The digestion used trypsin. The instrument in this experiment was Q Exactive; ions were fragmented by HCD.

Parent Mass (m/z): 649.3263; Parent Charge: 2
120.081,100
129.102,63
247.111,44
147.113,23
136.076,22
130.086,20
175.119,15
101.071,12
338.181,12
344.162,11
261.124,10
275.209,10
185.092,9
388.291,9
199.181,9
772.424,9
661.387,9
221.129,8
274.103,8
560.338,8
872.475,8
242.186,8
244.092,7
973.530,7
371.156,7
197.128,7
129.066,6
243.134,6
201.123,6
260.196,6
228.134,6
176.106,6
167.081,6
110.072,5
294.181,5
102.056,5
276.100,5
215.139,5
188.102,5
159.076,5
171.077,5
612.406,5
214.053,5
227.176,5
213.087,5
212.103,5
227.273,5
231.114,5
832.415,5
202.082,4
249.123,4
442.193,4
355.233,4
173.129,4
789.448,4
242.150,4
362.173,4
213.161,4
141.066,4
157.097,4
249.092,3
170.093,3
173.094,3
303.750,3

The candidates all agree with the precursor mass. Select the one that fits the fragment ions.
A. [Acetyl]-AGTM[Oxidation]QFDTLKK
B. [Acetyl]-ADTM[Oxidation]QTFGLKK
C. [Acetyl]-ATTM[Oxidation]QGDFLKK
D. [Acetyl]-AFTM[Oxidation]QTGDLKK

[Acetyl]-AFTM[Oxidation]QTGDLKK, labeled D.

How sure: near certain
Peak identities: 101.07 = immonium Q; 120.08 = immonium F; 129.10 = y1-H2O; 130.09 = y1-NH3; 147.11 = y1; 261.12 = b2; 274.10 = internal-TGD; 275.21 = y2; 344.16 = b3-H2O; 362.17 = b3; 388.29 = y3; 560.34 = y5; 661.39 = y6; 772.42 = y7-NH3; 789.45 = y7; 973.53 = y9-CH4SO